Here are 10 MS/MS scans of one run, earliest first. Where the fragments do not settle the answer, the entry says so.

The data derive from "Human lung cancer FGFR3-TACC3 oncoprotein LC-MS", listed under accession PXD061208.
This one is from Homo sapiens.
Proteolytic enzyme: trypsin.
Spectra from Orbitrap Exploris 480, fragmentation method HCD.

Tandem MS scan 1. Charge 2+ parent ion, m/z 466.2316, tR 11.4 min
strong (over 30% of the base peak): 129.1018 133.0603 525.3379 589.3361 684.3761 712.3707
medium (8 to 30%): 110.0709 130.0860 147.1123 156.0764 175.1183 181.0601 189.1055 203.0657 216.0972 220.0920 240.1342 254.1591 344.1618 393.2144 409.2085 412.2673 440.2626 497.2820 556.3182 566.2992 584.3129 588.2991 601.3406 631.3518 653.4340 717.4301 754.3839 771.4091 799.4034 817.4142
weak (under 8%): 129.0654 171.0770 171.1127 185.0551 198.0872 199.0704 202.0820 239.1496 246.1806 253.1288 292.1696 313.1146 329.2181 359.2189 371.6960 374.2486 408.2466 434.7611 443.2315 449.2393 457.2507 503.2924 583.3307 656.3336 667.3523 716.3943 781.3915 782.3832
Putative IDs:
1) KPDRTNSN - fair
Measured neutral mass: 930.449 Da
Annotated peaks: 133.0603 y1 | 202.0820 y2-H2O | 203.0657 y2-NH3 | 220.0920 y2 | 497.2820 b4 | 684.3761 a6 | 712.3707 b6 | 771.4091 a7 | 781.3915 b7-H2O | 782.3832 b7-NH3 | 799.4034 b7

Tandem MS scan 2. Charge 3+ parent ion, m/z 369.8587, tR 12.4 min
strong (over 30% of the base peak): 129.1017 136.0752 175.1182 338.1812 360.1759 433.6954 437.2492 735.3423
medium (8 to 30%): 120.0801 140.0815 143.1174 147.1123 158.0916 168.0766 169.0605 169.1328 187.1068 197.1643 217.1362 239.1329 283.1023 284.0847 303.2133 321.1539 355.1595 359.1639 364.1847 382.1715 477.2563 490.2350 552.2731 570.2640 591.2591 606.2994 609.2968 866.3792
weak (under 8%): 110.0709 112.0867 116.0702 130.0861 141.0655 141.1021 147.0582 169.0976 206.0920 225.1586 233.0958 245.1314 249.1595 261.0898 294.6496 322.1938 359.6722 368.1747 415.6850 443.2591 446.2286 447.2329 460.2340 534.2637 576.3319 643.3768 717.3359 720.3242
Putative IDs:
1) KLMEEC[+71.0371]KR - good
Measured neutral mass: 1106.554 Da
Annotated peaks: 112.0867 imm(R-NH3) | 158.0916 y1-NH3 | 175.1182 y1 | 225.1586 b2-NH3 | 239.1329 y3(2+) | 294.6496 y4-H2O(2+) | 303.2133 y2 | 364.1847 p-NH3(3+) | 368.1747 y5(2+) | 433.6954 y6(2+) | 460.2340 y3-NH3 | 477.2563 y3 | 490.2350 y7(2+) | 606.2994 y4 | 717.3359 y5-H2O | 735.3423 y5 | 866.3792 y6

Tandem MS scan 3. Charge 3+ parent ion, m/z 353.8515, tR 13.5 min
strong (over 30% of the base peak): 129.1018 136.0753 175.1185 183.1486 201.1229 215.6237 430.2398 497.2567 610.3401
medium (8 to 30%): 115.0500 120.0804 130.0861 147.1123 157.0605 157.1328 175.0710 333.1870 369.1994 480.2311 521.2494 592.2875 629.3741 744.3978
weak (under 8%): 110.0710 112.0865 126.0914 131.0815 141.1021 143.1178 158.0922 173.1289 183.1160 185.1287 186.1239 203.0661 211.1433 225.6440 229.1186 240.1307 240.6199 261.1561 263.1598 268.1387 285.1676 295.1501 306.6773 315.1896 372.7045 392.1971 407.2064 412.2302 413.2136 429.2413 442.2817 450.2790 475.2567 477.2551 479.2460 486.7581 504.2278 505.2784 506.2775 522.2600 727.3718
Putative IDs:
1) SDLDQRPTK - good
Monoisotopic mass: 1058.5356 Da
Measured neutral mass: 1058.533 Da
Annotated peaks: 112.0865 imm(R-NH3) | 129.1018 y1-H2O | 130.0861 y1-NH3 | 147.1123 y1 | 175.0710 a2 | 203.0661 b2 | 306.6773 y5-NH3(2+) | 315.1896 y5(2+) | 372.7045 y6(2+) | 429.2413 y7(2+) | 486.7581 y8(2+) | 629.3741 y5 | 727.3718 y6-NH3 | 744.3978 y6

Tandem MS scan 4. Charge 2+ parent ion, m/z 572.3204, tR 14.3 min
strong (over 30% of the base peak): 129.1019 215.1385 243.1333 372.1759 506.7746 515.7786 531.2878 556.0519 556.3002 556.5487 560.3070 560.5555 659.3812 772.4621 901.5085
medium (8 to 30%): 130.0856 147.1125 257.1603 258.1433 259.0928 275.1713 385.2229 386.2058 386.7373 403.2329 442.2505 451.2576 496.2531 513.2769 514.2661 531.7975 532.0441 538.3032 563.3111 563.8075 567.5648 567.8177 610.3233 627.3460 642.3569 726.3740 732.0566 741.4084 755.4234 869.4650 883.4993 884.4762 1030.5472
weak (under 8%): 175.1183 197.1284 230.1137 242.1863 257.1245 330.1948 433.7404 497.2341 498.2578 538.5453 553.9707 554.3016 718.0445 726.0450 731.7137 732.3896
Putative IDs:
1) LEELKQQQK - firm
Monoisotopic mass: 1142.6295 Da
Measured neutral mass: 1142.626 Da
Annotated peaks: 129.1019 y1-H2O | 130.0856 y1-NH3 | 147.1125 y1 | 215.1385 a2 | 242.1863 int. LK | 243.1333 b2 | 257.1245 int. QQ | 257.1603 y2-H2O | 258.1433 y2-NH3 | 259.0928 int. EE | 275.1713 y2 | 330.1948 y5(2+) | 372.1759 b3 | 386.2058 y3-NH3 | 386.7373 y6(2+) | 403.2329 y3 | 442.2505 y7-H2O(2+) | 451.2576 y7(2+) | 506.7746 y8-H2O(2+) | 513.2769 y4-H2O | 514.2661 y4-NH3 | 515.7786 y8(2+) | 531.2878 y4 | 563.3111 p-H2O(2+) | 563.8075 p-NH3(2+) | 642.3569 y5-NH3 | 659.3812 y5 | 741.4084 b6 | 772.4621 y6 | 869.4650 b7 | 883.4993 y7-H2O | 884.4762 y7-NH3 | 901.5085 y7 | 1030.5472 y8

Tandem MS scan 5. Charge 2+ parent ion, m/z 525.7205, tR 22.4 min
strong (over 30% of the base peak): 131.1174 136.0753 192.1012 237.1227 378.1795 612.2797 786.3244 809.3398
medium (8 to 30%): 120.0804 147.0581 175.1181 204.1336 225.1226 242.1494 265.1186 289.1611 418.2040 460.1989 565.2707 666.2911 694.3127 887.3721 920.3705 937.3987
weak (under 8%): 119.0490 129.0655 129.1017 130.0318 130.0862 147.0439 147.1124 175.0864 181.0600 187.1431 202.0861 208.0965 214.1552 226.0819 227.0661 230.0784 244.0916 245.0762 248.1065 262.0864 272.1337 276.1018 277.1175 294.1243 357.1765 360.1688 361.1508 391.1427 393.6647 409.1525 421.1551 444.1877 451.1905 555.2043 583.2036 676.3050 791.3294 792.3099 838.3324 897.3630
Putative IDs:
1) YTC[+71.0371]SFC[+71.0371]GK - good
Measured neutral mass: 1049.426 Da
Annotated peaks: 120.0804 imm(F) | 129.1017 y1-H2O | 130.0862 y1-NH3 | 136.0753 imm(Y) | 147.1124 y1 | 204.1336 y2 | 237.1227 a2 | 248.1065 int. TC[+71.0371]-CO | 262.0864 int. C[+71.0371]S | 265.1186 b2 | 276.1018 int. TC[+71.0371] | 360.1688 y3-H2O | 361.1508 y3-NH3 | 378.1795 y3 | 391.1427 int. C[+71.0371]SF-H2O | 393.6647 y6(2+) | 409.1525 int. C[+71.0371]SF | 421.1551 b3-H2O | 444.1877 y7(2+) | 612.2797 y5 | 786.3244 y6 | 887.3721 y7
Probable co-eluting peptide: LQDEFENR (2+, m/z 525.74): 175.1181 y1 | 242.1494 b2 | 289.1611 y2 | 357.1765 b3 | 418.2040 y3 | 565.2707 y4 | 694.3127 y5 | 809.3398 y6 | 937.3987 y7

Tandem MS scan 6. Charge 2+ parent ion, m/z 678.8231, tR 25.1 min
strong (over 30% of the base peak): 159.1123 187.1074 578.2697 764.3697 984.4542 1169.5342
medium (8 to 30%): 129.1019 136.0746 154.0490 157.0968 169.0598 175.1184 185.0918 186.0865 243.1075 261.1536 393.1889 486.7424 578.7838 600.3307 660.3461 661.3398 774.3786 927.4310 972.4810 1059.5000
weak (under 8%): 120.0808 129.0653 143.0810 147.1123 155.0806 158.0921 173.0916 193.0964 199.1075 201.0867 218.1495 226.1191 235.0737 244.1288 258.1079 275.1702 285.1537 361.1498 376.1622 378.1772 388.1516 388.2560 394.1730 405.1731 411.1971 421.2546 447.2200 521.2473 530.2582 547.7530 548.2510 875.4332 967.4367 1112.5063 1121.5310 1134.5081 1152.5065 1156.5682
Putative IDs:
1) EAPSPTC[+71.0371]PDLGAK - good
Measured neutral mass: 1355.632 Da
Annotated peaks: 129.1019 y1-H2O | 147.1123 y1 | 173.0916 a2 | 201.0867 b2 | 218.1495 y2 | 275.1702 y3 | 388.2560 y4 | 486.7424 y9(2+) | 521.2473 y10-H2O(2+) | 530.2582 y10(2+) | 578.7838 y11(2+) | 600.3307 y6 | 774.3786 y7 | 875.4332 y8 | 972.4810 y9 | 1059.5000 y10 | 1156.5682 y11
Probable co-eluting peptide: SVGQGYSVGQSMR (2+, m/z 678.32): 175.1184 y1 | 187.1074 b2 | 244.1288 b3 | 393.1889 y3 | 578.2697 y5 | 764.3697 y7 | 927.4310 y8 | 984.4542 y9 | 1112.5063 y10 | 1169.5342 y11

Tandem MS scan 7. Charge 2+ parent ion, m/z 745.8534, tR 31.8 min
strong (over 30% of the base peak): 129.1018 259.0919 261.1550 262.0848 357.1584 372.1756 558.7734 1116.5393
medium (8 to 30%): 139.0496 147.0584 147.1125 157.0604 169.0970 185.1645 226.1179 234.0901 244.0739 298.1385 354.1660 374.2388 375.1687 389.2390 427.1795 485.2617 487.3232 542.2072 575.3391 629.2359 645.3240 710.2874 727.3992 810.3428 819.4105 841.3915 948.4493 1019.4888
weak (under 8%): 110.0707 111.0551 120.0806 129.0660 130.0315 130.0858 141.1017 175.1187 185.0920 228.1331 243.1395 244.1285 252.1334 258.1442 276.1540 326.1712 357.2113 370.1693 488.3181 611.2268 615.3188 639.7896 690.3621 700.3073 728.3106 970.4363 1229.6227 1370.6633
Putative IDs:
1) C[+71.0371]SLPAEEDSVLEK - good
Measured neutral mass: 1489.692 Da
Annotated peaks: 129.1018 y1-H2O | 130.0858 y1-NH3 | 141.1017 int. PA-CO | 147.0584 a1 | 147.1125 y1 | 169.0970 int. PA | 234.0901 a2 | 244.0739 b2-H2O | 258.1442 y2-H2O | 259.0919 int. EE | 262.0848 b2 | 276.1540 y2 | 298.1385 int. PAE | 357.1584 b3-H2O | 375.1687 b3 | 389.2390 y3 | 427.1795 int. PAEE | 542.2072 int. PAEED | 558.7734 y10(2+) | 575.3391 y5 | 615.3188 y11(2+) | 629.2359 int. PAEEDS | 690.3621 y6 | 819.4105 y7 | 948.4493 y8 | 1019.4888 y9 | 1116.5393 y10 | 1229.6227 y11

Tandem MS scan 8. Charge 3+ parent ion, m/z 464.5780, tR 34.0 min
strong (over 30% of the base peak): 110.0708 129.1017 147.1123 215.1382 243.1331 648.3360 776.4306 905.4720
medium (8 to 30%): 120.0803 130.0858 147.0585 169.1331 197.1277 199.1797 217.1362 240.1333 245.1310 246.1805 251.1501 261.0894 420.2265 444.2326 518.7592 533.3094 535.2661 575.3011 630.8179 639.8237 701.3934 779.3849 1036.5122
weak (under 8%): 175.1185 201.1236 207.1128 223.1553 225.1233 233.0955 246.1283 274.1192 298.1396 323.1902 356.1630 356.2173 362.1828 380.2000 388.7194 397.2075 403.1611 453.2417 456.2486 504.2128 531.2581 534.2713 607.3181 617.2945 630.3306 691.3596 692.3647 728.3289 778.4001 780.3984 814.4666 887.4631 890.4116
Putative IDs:
1) LELMEKDLC[+71.0371]VK - good
Measured neutral mass: 1390.712 Da
Annotated peaks: 129.1017 y1-H2O | 130.0858 y1-NH3 | 147.1123 y1 | 215.1382 a2 | 217.1362 int. LM-CO | 225.1233 b2-H2O | 233.0955 int. ME-CO | 243.1331 b2 | 245.1310 int. LM | 246.1283 int. C[+71.0371]V-CO | 246.1805 y2 | 261.0894 int. ME | 274.1192 int. C[+71.0371]V | 356.2173 b3 | 388.7194 y6(2+) | 403.1611 int. DLC[+71.0371] | 420.2265 y3 | 444.2326 y7-H2O(2+) | 453.2417 y7(2+) | 504.2128 int. MEKD | 518.7592 y8(2+) | 531.2581 int. KDLC[+71.0371] | 533.3094 y4 | 575.3011 y9(2+) | 630.3306 y5-H2O | 630.8179 y10-H2O(2+) | 639.8237 y10(2+) | 648.3360 y5 | 776.4306 y6 | 887.4631 y7-H2O | 905.4720 y7 | 1036.5122 y8

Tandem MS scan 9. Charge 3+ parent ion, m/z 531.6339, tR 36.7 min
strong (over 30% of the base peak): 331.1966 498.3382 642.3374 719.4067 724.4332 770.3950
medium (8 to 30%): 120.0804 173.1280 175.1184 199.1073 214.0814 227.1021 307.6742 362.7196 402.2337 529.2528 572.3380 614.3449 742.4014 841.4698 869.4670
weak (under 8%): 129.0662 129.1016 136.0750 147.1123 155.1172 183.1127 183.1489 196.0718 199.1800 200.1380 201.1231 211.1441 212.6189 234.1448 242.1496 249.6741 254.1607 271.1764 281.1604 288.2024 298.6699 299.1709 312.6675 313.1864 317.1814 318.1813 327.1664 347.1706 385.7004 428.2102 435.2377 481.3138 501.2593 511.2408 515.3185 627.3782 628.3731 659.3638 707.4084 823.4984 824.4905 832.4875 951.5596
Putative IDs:
1) RPC[+71.0371]TIQVPEPILR - good
Measured neutral mass: 1591.880 Da
Annotated peaks: 175.1184 y1 | 183.1489 int. PI-CO | 199.1073 int. PE-CO | 211.1441 int. PI | 227.1021 int. PE | 242.1496 int. IQ | 249.6741 y4(2+) | 254.1607 b2 | 271.1764 y2-NH3 | 288.2024 y2 | 312.6675 b5-H2O(2+) | 362.7196 y6(2+) | 385.7004 b6(2+) | 428.2102 b3 | 435.2377 b7(2+) | 481.3138 y4-NH3 | 498.3382 y4 | 501.2593 a4 | 511.2408 b4-H2O | 529.2528 b4 | 614.3449 a5 | 627.3782 y5 | 642.3374 b5 | 707.4084 y6-NH3 | 724.4332 y6 | 742.4014 a6 | 770.3950 b6 | 823.4984 y7 | 841.4698 a7 | 869.4670 b7 | 951.5596 y8

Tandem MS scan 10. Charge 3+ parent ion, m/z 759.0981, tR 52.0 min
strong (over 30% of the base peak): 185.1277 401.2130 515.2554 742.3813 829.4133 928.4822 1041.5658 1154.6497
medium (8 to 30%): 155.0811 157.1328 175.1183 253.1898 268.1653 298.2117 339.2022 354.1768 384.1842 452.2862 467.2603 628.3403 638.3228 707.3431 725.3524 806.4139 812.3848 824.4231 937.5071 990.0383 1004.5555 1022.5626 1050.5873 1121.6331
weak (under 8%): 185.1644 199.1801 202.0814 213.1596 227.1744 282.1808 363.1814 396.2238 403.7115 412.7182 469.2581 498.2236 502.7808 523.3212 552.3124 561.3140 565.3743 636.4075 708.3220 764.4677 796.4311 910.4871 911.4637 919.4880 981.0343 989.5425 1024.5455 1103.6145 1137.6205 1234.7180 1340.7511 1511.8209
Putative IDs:
1) IAIPGLAGAGNSVLLVSNLNPER - firm
Monoisotopic mass: 2274.2696 Da
Measured neutral mass: 2274.272 Da
Annotated peaks: 155.0811 int. PG | 157.1328 a2 | 175.1183 y1 | 185.1277 b2 | 185.1644 int. VL-CO | 199.1801 int. LL-CO | 202.0814 int. NS | 213.1596 int. VL | 227.1744 int. LL | 268.1653 int. IPG | 282.1808 int. AIP | 298.2117 b3 | 339.2022 int. AIPG | 363.1814 y6-NH3(2+) | 384.1842 y3-NH3 | 396.2238 int. PGLAG | 401.2130 y3 | 452.2862 b5 | 467.2603 int. PGLAGA | 498.2236 y4-NH3 | 515.2554 y4 | 565.3743 b6 | 628.3403 y5 | 636.4075 b7 | 725.3524 y6-NH3 | 742.3813 y6 | 764.4677 b9 | 812.3848 y7-NH3 | 829.4133 y7 | 911.4637 y8-NH3 | 928.4822 y8 | 981.0343 y20-NH3(2+) | 989.5425 y20(2+) | 990.0383 y20(2+) isotope | 1004.5555 b12-H2O | 1022.5626 b12 | 1024.5455 y9-NH3 | 1041.5658 y9 | 1103.6145 b13-H2O | 1121.6331 b13 | 1137.6205 y10-NH3 | 1154.6497 y10 | 1234.7180 b14 | 1340.7511 y12 | 1511.8209 y14